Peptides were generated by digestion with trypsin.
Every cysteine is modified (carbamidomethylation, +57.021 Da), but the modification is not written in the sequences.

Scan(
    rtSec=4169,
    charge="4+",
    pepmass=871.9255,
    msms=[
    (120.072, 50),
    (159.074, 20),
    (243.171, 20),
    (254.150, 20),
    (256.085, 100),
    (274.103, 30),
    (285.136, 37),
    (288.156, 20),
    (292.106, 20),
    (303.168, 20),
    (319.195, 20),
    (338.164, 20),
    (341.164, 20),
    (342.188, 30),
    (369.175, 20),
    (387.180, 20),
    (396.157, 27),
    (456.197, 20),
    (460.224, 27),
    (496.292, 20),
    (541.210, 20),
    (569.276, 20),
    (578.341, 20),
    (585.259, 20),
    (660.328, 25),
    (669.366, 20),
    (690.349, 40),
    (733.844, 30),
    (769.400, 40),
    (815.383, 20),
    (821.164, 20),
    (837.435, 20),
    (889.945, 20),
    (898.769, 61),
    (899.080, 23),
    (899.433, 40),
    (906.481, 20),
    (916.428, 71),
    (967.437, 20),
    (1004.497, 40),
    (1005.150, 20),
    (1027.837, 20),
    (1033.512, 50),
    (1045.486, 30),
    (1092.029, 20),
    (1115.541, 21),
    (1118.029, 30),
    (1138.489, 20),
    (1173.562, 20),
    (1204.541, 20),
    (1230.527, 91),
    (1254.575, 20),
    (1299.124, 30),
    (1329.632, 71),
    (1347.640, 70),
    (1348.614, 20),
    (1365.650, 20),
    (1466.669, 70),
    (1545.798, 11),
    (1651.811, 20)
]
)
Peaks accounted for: a2 (159.074) | b3-H2O (256.085) | b3 (274.103) | int. HF (285.136) | int. SLS (288.156) | b4-H2O (369.175) | b4 (387.180) | b5-H2O (456.197) | int. PSFQ (460.224) | y5 (690.349) | y12++ (733.844) | y21+++ (837.435) | y15++ (889.945) | y23+++ (898.769) | y7-NH3 (899.433) | y7 (916.428) | y17-NH3++ (967.437) | y26+++ (1004.497) | y27+++ (1033.512) | y8 (1045.486) | y19++ (1118.029) | y9 (1173.562) | y10 (1230.527) | y22++ (1299.124) | y11 (1329.632) | y23++ (1347.640) | y12 (1466.669)
Candidate: DASLSGFLPSFQHFATQAIHVGQEPEQWNSR - 99%
Molecular formula: C156H226N44O48 | Calculated monoisotopic mass: 3483.6596 Da | Precursor error: +3.8 ppm | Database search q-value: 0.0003 | Precursor neutral mass: 3483.673 Da